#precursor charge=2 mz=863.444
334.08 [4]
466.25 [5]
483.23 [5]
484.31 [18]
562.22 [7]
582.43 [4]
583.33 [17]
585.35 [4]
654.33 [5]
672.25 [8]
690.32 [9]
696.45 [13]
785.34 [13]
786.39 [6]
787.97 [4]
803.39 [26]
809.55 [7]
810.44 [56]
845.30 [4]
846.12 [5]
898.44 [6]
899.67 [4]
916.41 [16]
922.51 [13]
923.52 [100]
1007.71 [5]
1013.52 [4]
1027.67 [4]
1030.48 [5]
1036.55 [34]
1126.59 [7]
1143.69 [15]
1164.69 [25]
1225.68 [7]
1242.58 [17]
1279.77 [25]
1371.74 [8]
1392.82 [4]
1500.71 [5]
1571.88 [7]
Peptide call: MSDLDQILNLVEEAK(+8) (99%)
Mods: a heavy SILAC label on K15
Chemical formula: C67[13C]6H124N16[15N]2O27S
Cleavages seen: 12 of 14
Source protein: Acetyltransferase, GNAT family protein (NWMN_1331, A0A0H3KGF0)
Observed mass: 1724.873 Da
Order not shown by the fragments: M1-D3
Assigned peaks: 334.08 -> b3 | 466.25 -> y4-H2O | 484.31 -> y4 | 562.22 -> b5 | 583.33 -> y5 | 672.25 -> b6-H2O | 690.32 -> b6 | 696.45 -> y6 | 785.34 -> b7-H2O | 803.39 -> b7 | 810.44 -> y7 | 898.44 -> b8-H2O | 916.41 -> b8 | 923.52 -> y8 | 1013.52 -> b9-NH3 | 1030.48 -> b9 | 1036.55 -> y9 | 1126.59 -> b10-NH3 | 1143.69 -> b10 | 1164.69 -> y10 | 1225.68 -> b11-NH3 | 1242.58 -> b11 | 1279.77 -> y11 | 1371.74 -> b12 | 1392.82 -> y12 | 1500.71 -> b13 | 1571.88 -> b14

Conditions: Origin (species): Staphylococcus aureus subsp. aureus str. Newman. Protease used: trypsin. Fragment m/z values are accurate only to about 0.5.